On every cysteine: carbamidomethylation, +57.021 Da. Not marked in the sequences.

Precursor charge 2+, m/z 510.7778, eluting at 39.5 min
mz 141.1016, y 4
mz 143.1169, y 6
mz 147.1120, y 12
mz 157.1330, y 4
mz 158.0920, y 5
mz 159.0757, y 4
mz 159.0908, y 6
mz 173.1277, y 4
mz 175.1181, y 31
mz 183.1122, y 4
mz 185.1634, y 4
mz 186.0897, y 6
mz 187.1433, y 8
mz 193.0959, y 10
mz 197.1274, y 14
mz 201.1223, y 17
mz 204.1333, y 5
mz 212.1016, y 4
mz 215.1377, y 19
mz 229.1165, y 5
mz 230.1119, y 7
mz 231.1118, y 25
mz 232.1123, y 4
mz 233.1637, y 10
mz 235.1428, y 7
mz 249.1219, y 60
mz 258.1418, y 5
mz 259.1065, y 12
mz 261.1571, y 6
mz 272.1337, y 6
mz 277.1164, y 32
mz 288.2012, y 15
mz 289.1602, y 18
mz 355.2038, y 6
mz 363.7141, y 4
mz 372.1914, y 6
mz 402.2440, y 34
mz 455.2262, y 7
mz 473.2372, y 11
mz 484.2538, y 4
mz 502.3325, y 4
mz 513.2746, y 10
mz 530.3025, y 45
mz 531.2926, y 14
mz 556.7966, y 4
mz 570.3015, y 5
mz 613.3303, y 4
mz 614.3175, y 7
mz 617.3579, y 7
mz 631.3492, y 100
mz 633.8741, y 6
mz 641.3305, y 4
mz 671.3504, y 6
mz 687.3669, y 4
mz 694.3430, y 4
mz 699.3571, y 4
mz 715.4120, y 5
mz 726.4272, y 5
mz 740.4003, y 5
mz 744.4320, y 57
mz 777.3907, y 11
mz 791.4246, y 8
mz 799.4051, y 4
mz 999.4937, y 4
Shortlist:
* EFLTQLNR (prob. 0.99)
Mass error: +1.0 ppm
Explained intensity: 66%
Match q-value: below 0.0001
Species: Phaeodactylum tricornutum
Observed mass: 1019.541 Da
Assigned peaks:
mz,ion
158.0920,y1-NH3
175.1181,y1
187.1433,int. LT-CO
197.1274,int. LT-H2O
212.1016,int. TQ-H2O
215.1377,int. LT
230.1119,int. TQ
233.1637,int. FL-CO
249.1219,a2
259.1065,b2-H2O
261.1571,int. FL
272.1337,y2-NH3
277.1164,b2
289.1602,y2
363.7141,y6-H2O++
372.1914,b3-H2O
402.2440,y3
473.2372,b4-H2O
513.2746,y4-NH3
530.3025,y4
614.3175,y5-NH3
631.3492,y5
726.4272,y6-H2O
744.4320,y6

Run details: Source organism: Phaeodactylum tricornutum. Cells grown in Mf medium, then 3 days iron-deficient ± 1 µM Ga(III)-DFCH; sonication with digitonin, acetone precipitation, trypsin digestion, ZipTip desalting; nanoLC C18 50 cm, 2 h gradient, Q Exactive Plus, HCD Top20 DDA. Experimental condition: material: cells. Proteolysis was carried out with trypsin. The instrument was Q Exactive Plus.